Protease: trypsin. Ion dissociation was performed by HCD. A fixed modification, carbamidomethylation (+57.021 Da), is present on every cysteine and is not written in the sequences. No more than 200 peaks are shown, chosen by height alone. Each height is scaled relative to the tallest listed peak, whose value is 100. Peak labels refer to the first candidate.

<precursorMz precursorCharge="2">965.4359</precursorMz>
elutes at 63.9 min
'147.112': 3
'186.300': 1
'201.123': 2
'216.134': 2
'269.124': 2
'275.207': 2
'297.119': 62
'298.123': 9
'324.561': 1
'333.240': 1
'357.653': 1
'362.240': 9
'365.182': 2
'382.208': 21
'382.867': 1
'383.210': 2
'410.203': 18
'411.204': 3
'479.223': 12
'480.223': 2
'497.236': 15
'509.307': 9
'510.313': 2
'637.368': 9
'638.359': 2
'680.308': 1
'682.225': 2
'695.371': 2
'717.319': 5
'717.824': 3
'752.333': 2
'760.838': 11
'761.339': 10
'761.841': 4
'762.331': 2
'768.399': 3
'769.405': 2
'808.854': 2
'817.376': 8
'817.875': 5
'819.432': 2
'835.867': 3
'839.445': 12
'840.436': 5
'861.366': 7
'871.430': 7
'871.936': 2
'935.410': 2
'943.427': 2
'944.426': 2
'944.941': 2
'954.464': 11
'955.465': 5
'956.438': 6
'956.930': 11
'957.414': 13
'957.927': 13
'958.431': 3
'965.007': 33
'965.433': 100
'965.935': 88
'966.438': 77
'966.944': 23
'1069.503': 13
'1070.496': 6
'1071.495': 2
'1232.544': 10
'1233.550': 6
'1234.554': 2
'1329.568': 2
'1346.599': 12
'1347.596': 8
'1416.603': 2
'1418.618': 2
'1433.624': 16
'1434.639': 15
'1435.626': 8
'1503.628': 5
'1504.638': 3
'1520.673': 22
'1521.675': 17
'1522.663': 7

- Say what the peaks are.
  y1 147.112, internal IS 201.123, internal SK 216.134, a3 269.124, y2 275.207, b3 297.119, b3 M+1 298.123, y3 362.240, a4 382.208, a4 M+1 383.210, b4 410.203, b4 M+1 411.204, b5-H2O 479.223, b5-H2O M+1 480.223, b5 497.236, y4 509.307, y4 M+1 510.313, y5 637.368, b7-H2O 680.308, y12++ 717.319, y12++ M+1 717.824, y13-NH3++ 752.333, y13++ 760.838, y13++ M+1 761.339, y13++ M+2 761.841, y6 768.399, y6 M+1 769.405, y14-NH3++ 808.854, y14++ 817.376, y14++ M+1 817.875, y7 839.445, b8 861.366, y8 954.464, y8 M+1 955.465, precursor-H2O++ 956.438, precursor-NH3++ 956.930, precursor++ 965.433, precursor++ M+1 965.935, precursor++ M+2 966.438, precursor++ M+3 966.944, y9 1069.503, y10 1232.544, y10 M+1 1233.550, y10 M+2 1234.554, y11-NH3 1329.568, y11 1346.599, y11 M+1 1347.596, y12-NH3 1416.603, y12 1433.624, y12 M+1 1434.639, y13-NH3 1503.628, y13-NH3 M+1 1504.638, y13 1520.673, y13 M+1 1521.675

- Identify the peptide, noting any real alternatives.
  (pyro)-QGQISSNYDDAMQFSKK
How sure: 0.99